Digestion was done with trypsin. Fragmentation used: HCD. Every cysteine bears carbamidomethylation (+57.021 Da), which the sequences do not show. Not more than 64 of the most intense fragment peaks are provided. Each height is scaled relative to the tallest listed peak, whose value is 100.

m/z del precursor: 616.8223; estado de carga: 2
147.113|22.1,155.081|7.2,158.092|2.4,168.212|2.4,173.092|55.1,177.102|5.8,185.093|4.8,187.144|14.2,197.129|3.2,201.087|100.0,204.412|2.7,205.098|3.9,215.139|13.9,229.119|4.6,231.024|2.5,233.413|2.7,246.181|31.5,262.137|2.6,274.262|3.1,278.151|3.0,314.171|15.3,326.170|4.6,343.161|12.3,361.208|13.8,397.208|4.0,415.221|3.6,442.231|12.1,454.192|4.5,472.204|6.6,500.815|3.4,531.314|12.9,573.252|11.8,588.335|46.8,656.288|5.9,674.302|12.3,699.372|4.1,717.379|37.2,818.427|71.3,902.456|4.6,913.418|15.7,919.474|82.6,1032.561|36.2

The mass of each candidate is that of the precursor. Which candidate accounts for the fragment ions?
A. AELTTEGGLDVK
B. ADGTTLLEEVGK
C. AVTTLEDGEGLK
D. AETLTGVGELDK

A fits best. Matched b and y fragment ions: 12 for A, 1 for B, 1 for C and 7 for D.

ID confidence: 99%
Labelled peaks:
- y_1, 147.113
- a_2, 173.092
- internal LT-28, 187.144
- internal LT-18, 197.129
- b_2, 201.087
- internal LT, 215.139
- internal LD, 229.119
- y_2, 246.181
- b_3, 314.171
- internal GGLD, 343.161
- y_3, 361.208
- b_4-18, 397.208
- b_4, 415.221
- y_5, 531.314
- y_6, 588.335
- y_7-18, 699.372
- y_7, 717.379
- y_8, 818.427
- y_9-17, 902.456
- y_9, 919.474
- y_10, 1032.561